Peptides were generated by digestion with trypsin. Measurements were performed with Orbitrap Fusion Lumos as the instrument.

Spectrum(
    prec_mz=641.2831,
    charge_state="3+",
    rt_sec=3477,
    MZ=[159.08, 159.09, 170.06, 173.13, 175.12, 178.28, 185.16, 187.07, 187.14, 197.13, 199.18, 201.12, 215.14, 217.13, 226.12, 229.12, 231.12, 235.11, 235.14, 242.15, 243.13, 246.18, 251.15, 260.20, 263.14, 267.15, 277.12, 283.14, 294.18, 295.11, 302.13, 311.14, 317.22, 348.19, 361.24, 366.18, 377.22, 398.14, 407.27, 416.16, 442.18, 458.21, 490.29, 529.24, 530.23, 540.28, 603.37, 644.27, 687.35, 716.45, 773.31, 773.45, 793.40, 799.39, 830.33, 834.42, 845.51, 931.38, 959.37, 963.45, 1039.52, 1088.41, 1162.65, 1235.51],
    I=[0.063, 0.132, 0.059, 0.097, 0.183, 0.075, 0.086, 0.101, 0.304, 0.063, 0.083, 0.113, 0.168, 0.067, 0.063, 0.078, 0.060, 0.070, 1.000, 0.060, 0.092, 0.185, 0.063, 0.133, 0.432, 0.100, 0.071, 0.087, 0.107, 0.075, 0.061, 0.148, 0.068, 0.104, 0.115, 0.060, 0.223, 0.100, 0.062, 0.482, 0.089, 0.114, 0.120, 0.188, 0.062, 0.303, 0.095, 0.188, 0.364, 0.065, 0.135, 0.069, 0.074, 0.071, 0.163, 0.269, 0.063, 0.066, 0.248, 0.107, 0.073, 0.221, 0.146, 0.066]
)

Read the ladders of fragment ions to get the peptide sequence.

Since the precursor at m/z 641.2831 has charge 3+, its neutral mass is 1920.827 Da.

y ladder, read from the C-terminal end, beginning with water plus a proton (19.018):
y2 246.18: +227.16 = a gap, perhaps K + V
y3 377.22: +131.04 = M
y4 540.28: +163.06 = Y
y5 687.35: +147.07 = F
y6 834.42: +147.07 = F
The gap from the last y ion to the whole peptide (MH+) is 1087.41, which corresponds to a gap of unknown composition

Take a proton (1.007) as the start and read the b series from the N-terminus:
b? 416.16: +415.15 = a gap of unknown composition
b? 529.24: +113.08 = L/I
b? 644.27: +115.03 = D
b? 773.31: +129.04 = E
b? 830.33: +57.02 = G
b? 959.37: +129.04 = E
b? 1088.41: +129.04 = E

Partial sequence: <415.15>LDEGEEFFYM<227.16>. Any L could be I.

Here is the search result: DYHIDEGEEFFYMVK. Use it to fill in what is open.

415.15 Da is DYH, whose residues add up to 415.149.
227.16 Da is VK, whose residues add up to 227.163.
Calculated mass 1920.824 Da; observed 1920.827 Da.

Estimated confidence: 99%
Peak assignments:
y2	246.18
internal HID	366.18
y3	377.22
b3-H2O	398.14
b3	416.16
internal FYM	442.18
internal FFY	458.21
b4	529.24
y4	540.28
b5	644.27
y5	687.35
b6	773.31
b7	830.33
y6	834.42
a8	931.38
b8	959.37
b9	1088.41